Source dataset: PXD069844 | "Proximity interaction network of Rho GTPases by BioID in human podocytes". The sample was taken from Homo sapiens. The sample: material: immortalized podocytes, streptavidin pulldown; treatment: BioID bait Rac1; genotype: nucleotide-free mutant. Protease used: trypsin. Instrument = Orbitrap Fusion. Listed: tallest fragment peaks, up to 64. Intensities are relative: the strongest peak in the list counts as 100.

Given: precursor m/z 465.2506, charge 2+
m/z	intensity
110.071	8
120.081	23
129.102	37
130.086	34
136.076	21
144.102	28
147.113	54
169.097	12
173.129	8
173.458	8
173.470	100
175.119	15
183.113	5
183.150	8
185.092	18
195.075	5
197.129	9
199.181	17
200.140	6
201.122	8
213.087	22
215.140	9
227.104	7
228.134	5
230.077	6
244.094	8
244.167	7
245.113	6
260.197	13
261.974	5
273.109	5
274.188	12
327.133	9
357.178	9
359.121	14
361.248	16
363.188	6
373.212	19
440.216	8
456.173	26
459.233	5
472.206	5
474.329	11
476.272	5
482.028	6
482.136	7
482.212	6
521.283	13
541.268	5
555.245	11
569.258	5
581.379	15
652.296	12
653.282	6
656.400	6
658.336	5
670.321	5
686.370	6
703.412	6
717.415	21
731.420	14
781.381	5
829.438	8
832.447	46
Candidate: PDNEITIK (confidence 0.99)
Modified residues: none
Calculated monoisotopic mass: 928.4866 Da
Error: +0.1 ppm
Intensity explained: 42%
Backbone bonds with an ion: 7 of 7
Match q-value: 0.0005
Source protein: Cell growth-regulating nucleolar protein (LYAR, Q9NX58)
Residues: 323-330
Cleavage: one end was not made by the enzyme
Order not shown by the fragments: none
Annotation: y1-H2O+ at 129.102, y1-NH3+ at 130.086, y1+ at 147.113, a2+ at 185.092, b2-H2O+ at 195.075, b2+ at 213.087, y2+ at 260.197, b3+ at 327.133, internal-NEI at 357.178, internal-DNE at 359.121, y3+ at 361.248, b4+ at 456.173, internal-DNEI at 472.206, y4+ at 474.329, b5+ at 569.258, b6-H2O+ at 652.296, b6-NH3+ at 653.282, y6+ at 717.415, y7+ at 832.447